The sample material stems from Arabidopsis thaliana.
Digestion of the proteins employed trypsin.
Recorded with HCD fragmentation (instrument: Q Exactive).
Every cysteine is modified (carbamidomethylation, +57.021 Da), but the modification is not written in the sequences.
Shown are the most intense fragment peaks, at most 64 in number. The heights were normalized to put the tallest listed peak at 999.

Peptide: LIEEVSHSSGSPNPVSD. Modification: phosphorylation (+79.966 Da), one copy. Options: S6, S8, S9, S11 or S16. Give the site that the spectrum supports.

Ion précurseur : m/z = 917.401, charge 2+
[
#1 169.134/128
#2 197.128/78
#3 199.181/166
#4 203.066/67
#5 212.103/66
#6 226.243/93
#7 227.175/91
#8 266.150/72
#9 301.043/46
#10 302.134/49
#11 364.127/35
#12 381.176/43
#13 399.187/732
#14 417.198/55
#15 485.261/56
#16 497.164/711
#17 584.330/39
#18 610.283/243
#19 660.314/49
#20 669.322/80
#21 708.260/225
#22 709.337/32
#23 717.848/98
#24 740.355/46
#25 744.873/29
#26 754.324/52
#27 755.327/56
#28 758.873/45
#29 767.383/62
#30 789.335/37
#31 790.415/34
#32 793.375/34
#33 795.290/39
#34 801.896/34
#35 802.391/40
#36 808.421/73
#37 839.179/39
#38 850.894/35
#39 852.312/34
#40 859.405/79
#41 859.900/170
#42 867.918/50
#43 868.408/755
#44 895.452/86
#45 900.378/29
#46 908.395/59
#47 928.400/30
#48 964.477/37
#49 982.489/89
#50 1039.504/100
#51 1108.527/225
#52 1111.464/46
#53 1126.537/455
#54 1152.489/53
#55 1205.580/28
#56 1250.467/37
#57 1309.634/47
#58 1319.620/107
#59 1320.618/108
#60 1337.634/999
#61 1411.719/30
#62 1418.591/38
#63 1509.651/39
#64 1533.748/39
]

With the modification at S16, the peptide reads LIEEVSHSSGSPNPVS[Phospho]D. S16 fits y4 at 497.164, b11 at 1126.537 and b13 at 1337.634; the alternative, S11, fails to. Checked against y4 at 497.164, b11 at 1126.537 and b13 at 1337.634: S16 fits, no fit for S9. y4 at 497.164, b11 at 1126.537 and b13 at 1337.634 can be matched with the modification on S16, but not with it on S8.

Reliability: near certain, 99%
Interpreted peaks:
169.13,PV-CO internal
197.13,PV internal
199.18,a2
203.07,y2-H3PO4
212.10,PN internal
227.18,b2
301.04,y2
302.13,y3-H3PO4
364.13,PVS[Phospho] internal
399.19,y4-H3PO4
485.26,b4
497.16,y4
584.33,b5
610.28,y6-H3PO4
660.31,b13-H2O++
669.32,b13++
708.26,y6
709.34,b14-NH3++
717.85,b14++
755.33,y15-H3PO4++
758.87,b15-NH3++
767.38,b15++
790.42,b7-H2O
795.29,y7
801.90,b16-H3PO4++
802.39,b16-H3PO4++ M+1
808.42,b7
852.31,y8
868.41,precursor-H3PO4++
895.45,b8
908.40,precursor-H2O++
928.40,y10-H3PO4
964.48,b9-H2O
982.49,b9
1039.50,b10
1108.53,b11-H2O
1126.54,b11
1152.49,y12-H3PO4
1205.58,b12-H2O
1250.47,y12
1309.63,a13
1319.62,b13-H2O
1320.62,b13-NH3
1337.63,b13
1509.65,y15-H3PO4
1533.75,b15